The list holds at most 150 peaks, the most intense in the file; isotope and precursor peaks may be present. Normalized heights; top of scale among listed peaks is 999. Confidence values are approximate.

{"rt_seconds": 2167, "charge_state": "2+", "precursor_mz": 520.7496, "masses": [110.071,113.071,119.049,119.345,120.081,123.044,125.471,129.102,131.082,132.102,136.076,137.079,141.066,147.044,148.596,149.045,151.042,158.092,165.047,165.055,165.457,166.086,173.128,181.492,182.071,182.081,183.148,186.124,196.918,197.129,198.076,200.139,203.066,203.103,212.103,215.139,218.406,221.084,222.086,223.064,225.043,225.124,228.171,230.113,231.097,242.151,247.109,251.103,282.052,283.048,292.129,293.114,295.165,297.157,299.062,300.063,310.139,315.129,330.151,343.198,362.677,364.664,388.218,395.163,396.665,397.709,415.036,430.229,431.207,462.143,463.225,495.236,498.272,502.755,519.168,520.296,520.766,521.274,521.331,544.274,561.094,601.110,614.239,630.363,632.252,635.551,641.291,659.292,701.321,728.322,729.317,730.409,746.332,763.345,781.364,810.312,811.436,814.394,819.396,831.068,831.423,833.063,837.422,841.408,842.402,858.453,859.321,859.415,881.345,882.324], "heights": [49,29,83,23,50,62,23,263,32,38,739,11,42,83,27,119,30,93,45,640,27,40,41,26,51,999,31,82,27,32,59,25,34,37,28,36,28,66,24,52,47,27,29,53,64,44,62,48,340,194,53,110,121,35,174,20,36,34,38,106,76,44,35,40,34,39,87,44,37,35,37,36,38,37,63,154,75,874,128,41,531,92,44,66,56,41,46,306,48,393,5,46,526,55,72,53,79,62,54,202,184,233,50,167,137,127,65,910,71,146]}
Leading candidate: KVDSNDSLY (99%)
Elemental formula: C44H69N11O18 | Calculated monoisotopic mass: 1039.4822 Da | Explained intensity: 35% | Source protein: VPS35 endosomal protein-sorting factor-like (VPS35L, Q7Z3J2) | Position in protein: 842-850 | Species: Homo sapiens | Measured neutral mass: 1039.485 Da
Matched peaks:
182.081	y1
859.415	b8
136.076	Y immonium
746.332	b7
728.322	b7-H2O
831.423	a8
841.408	b8-H2O
295.165	y2
343.198	b3
641.291	b6-H2O
430.229	b4
364.664	b7-H2O++
544.274	b5
330.151	b6++
203.066	internal DS
228.171	b2
137.079	Y immonium isotope

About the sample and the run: Taxonomy: Homo sapiens. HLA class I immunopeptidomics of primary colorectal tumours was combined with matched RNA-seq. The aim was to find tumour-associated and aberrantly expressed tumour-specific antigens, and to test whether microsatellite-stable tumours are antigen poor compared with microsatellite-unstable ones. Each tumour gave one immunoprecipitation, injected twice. Recorded for this sample: material: primary tumor tissue (colon); clinical group: colorectal adenocarcinoma; extract: HLA class I peptides (W6/32 immunoprecipitation). No protease digestion was performed before the peptides were measured. MS used: Orbitrap Ascend.